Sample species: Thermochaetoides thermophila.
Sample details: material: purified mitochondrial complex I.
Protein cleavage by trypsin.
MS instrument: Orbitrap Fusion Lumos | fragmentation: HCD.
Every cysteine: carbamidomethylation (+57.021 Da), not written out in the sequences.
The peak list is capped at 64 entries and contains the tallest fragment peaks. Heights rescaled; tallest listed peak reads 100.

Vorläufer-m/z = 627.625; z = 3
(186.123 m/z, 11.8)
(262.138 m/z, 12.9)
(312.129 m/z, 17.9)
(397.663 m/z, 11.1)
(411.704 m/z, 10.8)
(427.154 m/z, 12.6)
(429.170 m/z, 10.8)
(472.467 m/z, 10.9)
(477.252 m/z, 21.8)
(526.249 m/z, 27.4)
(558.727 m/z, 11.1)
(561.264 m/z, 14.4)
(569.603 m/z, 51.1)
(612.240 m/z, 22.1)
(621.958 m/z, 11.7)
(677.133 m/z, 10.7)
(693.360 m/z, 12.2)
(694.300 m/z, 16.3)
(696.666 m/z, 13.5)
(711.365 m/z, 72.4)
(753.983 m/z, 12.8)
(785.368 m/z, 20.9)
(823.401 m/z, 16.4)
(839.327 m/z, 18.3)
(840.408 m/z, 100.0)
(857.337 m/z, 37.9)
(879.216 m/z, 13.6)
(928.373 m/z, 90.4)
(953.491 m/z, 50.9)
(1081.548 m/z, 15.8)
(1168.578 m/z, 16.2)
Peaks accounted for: 262.138 -> y2, 526.249 -> y4, 711.365 -> y6, 840.408 -> y7, 953.491 -> y8, 477.252 -> y8²⁺, 1081.548 -> y10, 1168.578 -> y11, 785.368 -> y15²⁺, 569.603 -> y16³⁺, 312.129 -> b3, 427.154 -> b4, 612.240 -> b6, 857.337 -> b9, 429.170 -> b9²⁺, 928.373 -> b10, 693.360 -> y6-H2O, 411.704 -> y7-H2O²⁺, 839.327 -> b9-H2O, 186.123 -> int(GK)
ID: SSHDNATSGAIEGKYTDK
Probability correct: 99%
Modified residues: none
Matched intensity: 82%
Backbone bonds with an ion: 12 of 17
Organism: Chaetomium thermophilum
Neutral mass: 1879.853 Da
Residues whose order the peaks leave open: N5-A6, G13-K14, Y15-T16, D17-K18